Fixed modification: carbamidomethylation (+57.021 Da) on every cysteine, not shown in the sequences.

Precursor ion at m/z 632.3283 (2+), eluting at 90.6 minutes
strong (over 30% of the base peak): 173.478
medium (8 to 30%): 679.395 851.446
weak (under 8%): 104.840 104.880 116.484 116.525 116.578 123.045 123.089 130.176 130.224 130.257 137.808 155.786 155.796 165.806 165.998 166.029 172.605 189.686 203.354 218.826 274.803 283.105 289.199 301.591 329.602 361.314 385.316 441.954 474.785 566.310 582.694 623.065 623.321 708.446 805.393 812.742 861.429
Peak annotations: y4 (566.310); y5 +L (679.395); y7 +GD (851.446); b3-NH3 (283.105); precursor-H2O²⁺ (623.321)
Best hit: QGNIGDLPFFR
Confidence in the match: probable
Next best: none found
Formula: C58H86N16O16
Calculated monoisotopic mass: 1262.6408 Da
Explained intensity: 20%
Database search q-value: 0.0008
Source protein: histidine kinase (DVU_0737, Q72E42)
Location: 213-223
Observed mass: 1262.642 Da

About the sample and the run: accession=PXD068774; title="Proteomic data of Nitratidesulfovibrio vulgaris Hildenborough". organism=Nitratidesulfovibrio vulgaris str. Hildenborough. The sample: strain: Hildenborough DSM 644; material: whole cell pellet; treatment: no sulfamethoxazole; dose: 0 µM; medium: hydrogen, acetate, sulfate; time: day 31, late stationary phase; extract: tryptic digest of crude extract. Digested with trypsin. Acquisition: HCD on Orbitrap Fusion.